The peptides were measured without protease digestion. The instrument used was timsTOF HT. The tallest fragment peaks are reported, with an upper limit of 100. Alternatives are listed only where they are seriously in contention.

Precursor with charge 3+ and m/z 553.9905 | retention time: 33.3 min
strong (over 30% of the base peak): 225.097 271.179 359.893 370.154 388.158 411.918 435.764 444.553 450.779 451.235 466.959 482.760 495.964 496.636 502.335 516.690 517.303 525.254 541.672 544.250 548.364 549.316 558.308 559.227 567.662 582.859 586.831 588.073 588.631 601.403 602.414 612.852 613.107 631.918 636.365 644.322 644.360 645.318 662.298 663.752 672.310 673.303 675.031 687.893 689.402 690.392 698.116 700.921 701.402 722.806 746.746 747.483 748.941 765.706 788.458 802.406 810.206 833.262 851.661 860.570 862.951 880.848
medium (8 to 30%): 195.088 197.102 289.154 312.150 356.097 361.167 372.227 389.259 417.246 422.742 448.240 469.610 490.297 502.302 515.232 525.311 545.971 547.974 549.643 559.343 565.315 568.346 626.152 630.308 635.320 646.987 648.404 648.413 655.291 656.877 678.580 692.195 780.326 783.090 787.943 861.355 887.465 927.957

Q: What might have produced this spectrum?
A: SHYGNIKLVKFLLQ [99%]

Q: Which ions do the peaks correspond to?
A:
- 648.404: y5
- 747.483: y6
- 860.570: y7
- 225.097: b2
- 388.158: b3
- 559.227: b5
- 672.310: b6
- 644.360: b11++
- 502.302: y4-H2O
- 370.154: b3-H2O
- 655.291: b6-NH3
- 448.240: b8-H2O++
- 748.941: b13-NH3++
- 197.102: a2

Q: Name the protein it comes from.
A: Ankyrin-1 (Ank1, Q02357), residues 705 to 718.

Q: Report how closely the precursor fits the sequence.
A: Theoretical m/z = 553.9909, thus error = -0.7 ppm.

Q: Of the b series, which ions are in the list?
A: b2, b3, b5, b6 and b11.